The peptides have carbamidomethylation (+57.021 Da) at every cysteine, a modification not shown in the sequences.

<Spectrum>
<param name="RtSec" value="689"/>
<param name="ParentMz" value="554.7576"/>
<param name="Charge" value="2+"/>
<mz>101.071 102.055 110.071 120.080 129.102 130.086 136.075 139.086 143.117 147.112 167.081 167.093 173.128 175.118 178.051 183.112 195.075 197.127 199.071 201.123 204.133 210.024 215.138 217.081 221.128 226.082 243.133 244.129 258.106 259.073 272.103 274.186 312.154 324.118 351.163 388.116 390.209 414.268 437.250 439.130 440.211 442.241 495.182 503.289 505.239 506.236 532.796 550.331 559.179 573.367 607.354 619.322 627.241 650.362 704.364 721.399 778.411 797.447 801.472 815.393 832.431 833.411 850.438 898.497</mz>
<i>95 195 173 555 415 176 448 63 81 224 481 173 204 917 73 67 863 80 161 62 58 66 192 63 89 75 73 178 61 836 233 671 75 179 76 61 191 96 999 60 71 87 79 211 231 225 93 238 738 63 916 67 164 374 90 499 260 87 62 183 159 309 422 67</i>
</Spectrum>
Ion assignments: 175.118 y1 | 274.186 y2 | 437.250 y3 | 550.331 y4 | 607.354 y5 | 721.399 y6 | 850.438 y7 | 259.073 b2 | 388.116 b3 | 559.179 b5 | 704.364 y6-NH3 | 832.431 y7-H2O | 833.411 y7-NH3 | 195.075 b2-CH4SO | 324.118 b3-CH4SO | 495.182 b5-CH4SO | 101.071 imm(Q) | 102.055 imm(E) | 136.075 imm(Y)
Sequence: [-17.0265]-QM[+15.9949]ENGLYVR
Est. probability: 99%
Other candidates: none
Molecular formula: C47H73N13O16S
Monoisotopic mass: 1107.5019 Da
Mass error: -1.1 ppm
Explained intensity: 56%
Backbone bonds with an ion: 7 of 8
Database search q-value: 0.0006
Species: Dictyostelium discoideum
Neutral mass: 1107.501 Da
Residues whose order the peaks leave open: Q1-M2

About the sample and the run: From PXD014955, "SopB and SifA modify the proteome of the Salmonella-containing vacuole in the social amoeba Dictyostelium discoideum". Organisms in this study: Dictyostelium discoideum and Salmonella enterica subsp. enterica serovar Typhimurium str. 14028S. Experimental condition: fraction: gel slice 2. Cleavage enzyme: trypsin. The instrument in this experiment was Q Exactive; ions were fragmented by HCD.